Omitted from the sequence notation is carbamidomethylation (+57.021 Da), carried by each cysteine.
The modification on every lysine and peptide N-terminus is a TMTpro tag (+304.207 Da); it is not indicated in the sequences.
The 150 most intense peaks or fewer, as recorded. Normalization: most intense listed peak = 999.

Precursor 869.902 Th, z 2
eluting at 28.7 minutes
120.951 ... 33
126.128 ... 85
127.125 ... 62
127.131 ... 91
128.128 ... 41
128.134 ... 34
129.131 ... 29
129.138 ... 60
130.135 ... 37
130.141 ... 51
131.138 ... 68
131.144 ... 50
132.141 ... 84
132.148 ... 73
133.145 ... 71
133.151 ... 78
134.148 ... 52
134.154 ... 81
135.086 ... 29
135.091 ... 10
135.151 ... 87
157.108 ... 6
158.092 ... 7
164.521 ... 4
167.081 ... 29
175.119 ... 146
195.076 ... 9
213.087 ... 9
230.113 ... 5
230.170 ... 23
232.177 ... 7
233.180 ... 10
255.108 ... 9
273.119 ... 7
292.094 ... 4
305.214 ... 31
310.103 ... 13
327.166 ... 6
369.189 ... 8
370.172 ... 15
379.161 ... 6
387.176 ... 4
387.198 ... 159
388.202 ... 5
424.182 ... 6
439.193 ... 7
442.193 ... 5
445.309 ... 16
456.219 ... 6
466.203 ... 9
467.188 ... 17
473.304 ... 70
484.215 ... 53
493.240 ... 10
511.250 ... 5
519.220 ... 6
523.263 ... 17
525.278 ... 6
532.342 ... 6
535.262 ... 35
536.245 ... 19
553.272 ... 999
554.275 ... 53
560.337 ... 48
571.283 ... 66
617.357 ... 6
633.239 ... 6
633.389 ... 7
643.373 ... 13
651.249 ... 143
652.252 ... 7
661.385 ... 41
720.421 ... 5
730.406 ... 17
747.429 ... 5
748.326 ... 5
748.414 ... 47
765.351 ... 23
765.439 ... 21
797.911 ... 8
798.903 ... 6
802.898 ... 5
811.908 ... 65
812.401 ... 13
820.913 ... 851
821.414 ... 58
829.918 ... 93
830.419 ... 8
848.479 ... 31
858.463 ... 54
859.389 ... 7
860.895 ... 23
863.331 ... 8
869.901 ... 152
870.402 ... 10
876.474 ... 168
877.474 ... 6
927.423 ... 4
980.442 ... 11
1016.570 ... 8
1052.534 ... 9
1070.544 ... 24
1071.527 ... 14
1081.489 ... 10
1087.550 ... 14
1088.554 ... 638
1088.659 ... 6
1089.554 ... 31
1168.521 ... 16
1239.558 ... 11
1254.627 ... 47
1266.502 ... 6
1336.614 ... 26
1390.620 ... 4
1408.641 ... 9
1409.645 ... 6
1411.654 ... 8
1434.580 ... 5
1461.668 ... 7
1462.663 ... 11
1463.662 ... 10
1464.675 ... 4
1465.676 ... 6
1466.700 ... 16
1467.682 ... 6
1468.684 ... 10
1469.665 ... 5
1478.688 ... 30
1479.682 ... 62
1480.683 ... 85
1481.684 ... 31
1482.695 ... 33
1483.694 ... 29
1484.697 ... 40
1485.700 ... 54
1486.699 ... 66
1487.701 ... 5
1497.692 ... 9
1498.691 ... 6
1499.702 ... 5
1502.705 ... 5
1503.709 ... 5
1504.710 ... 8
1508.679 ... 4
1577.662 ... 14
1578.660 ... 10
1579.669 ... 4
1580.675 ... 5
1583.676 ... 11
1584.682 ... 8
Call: PASTSQPDPS(ph)PDR (99%)
Chemical formula: C63[13C]7H113N18[15N]2O29P; Calculated monoisotopic mass: 1737.7895 Da; Matched intensity: 79%; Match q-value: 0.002
Annotation: 175.119 (y_1 +R) | 387.198 (y_3 +PD) | 651.249 (y_5 +PS(ph)) | 863.331 (y_7 +PD) | 1266.502 (y_11) | 473.304 (b_2 +PA) | 560.337 (b_3 +S) | 661.385 (b_4 +T) | 748.414 (b_5 +S) | 876.474 (b_6 +Q) | 1088.554 (b_8 +PD) | 157.108 (y_1-H2O) | 158.092 (y_1-NH3) | 273.119 (y_2-NH3) | 369.189 (y_3-H2O) | 370.172 (y_3-NH3) | 456.219 (y_4-H3PO4) | 553.272 (y_5-H3PO4) | 633.239 (y_5-H2O) | 765.351 (y_7-H3PO4) | 980.442 (y_9-H3PO4) | 1081.489 (y_10-H3PO4) | 1168.521 (y_11-H3PO4) | 1239.558 (y_12-H3PO4) | 643.373 (b_4-H2O) | 730.406 (b_5-H2O) | 858.463 (b_6-H2O) | 1070.544 (b_8-H2O) | 1071.527 (b_8-NH3) | 1254.627 (b_10-H3PO4) | 1466.700 (b_12-H3PO4) | 445.309 (a_2) | 532.342 (a_3) | 633.389 (a_4) | 720.421 (a_5) | 848.479 (a_6) | 820.913 (precursor-H3PO4 2+) | 860.895 (precursor-H2O 2+) | 869.901 (precursor 2+) | 213.087 (PD internal) | 305.214 (whole tag) | 126.128 (reporter ion) | 127.125 (reporter ion) | 127.131 (reporter ion) | 128.128 (reporter ion) | 128.134 (reporter ion) | 129.131 (reporter ion) | 129.138 (reporter ion) | 130.135 (reporter ion) | 130.141 (reporter ion) | 131.138 (reporter ion) | 131.144 (reporter ion) | 132.141 (reporter ion) | 132.148 (reporter ion) | 133.145 (reporter ion) | 133.151 (reporter ion) | 134.148 (reporter ion) | 134.154 (reporter ion) | 135.151 (reporter ion) | 388.202 (y_3 iso1) | 554.275 (y_5-H3PO4 iso1) | 652.252 (y_5 iso1) | 821.414 (precursor-H3PO4 2+ iso1) | 870.402 (precursor 2+ iso1) | 877.474 (b_6 iso1) | 1089.554 (b_8 iso1)

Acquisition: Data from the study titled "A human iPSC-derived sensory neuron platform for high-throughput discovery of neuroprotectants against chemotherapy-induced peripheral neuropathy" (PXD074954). The origin of the sample is Homo sapiens. Sample conditions: run type: fraction series; extract: Fe-NTA phosphopeptide enrichment; fraction: 9. Enzymatic digestion was performed using trypsin. MS/MS on Orbitrap Ascend, fragmentation by HCD.